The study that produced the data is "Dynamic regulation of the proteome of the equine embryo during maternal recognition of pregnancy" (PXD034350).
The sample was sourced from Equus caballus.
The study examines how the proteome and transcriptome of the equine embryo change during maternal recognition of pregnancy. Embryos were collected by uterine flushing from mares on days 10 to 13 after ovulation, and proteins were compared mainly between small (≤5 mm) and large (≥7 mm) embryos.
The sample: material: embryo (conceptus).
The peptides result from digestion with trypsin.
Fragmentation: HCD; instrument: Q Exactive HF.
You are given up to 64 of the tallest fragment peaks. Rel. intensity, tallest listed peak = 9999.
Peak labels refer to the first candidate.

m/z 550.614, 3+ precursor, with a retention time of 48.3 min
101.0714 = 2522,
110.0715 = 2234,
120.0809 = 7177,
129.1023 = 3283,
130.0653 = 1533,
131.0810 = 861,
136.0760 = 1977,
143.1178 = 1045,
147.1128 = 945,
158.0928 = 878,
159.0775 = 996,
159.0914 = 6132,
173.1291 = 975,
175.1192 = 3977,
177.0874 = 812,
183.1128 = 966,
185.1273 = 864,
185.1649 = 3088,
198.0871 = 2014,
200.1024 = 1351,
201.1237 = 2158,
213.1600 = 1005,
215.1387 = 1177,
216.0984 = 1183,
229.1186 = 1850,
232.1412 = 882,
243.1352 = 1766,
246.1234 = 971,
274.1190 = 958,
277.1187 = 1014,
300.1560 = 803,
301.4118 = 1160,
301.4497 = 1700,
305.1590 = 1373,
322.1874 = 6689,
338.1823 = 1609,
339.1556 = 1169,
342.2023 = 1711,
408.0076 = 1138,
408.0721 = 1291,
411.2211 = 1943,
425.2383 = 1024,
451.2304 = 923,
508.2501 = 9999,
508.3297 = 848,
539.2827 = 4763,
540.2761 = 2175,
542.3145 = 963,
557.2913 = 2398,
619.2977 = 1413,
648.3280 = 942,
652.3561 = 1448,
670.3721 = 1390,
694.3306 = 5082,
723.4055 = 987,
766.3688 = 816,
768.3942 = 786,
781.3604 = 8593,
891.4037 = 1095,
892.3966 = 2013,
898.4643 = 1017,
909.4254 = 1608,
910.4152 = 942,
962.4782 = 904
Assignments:
101.0714 → a1
120.0809 → imm F
158.0928 → y1-NH3
159.0914 → imm W
173.1291 → internal SL-CO
175.1192 → y1
183.1128 → internal SL-H2O
185.1273 → internal LA
198.0871 → b2-H2O
200.1024 → internal AQ
201.1237 → internal SL
216.0984 → b2
229.1186 → internal LD
246.1234 → internal SW-CO
274.1190 → internal SW
277.1187 → internal EF
300.1560 → internal DLA
305.1590 → y2-NH3
322.1874 → y2
339.1556 → y5-NH3++
342.2023 → internal LLD
425.2383 → b4-NH3
451.2304 → y3
508.2501 → y4
539.2827 → b5-H2O
557.2913 → b5
652.3561 → b6-H2O
670.3721 → b6
694.3306 → y5
723.4055 → b7-H2O
781.3604 → y6
891.4037 → y7-H2O
892.3966 → y7-NH3
909.4254 → y7
Best candidate: QSLLDLAQSWGEFR
Estimated confidence: 99%
PTMs: none | Elemental formula: C74H112N20O23 | Calculated monoisotopic mass: 1648.8209 Da | Intensity explained: 68% | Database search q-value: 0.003 | From protein: Branched-chain-amino-acid aminotransferase (BCAT2, A0A9L0R403) | Residues: 387-400 | Species: Equus caballus | Residues the ladder does not order: Q1-S2, L3-D5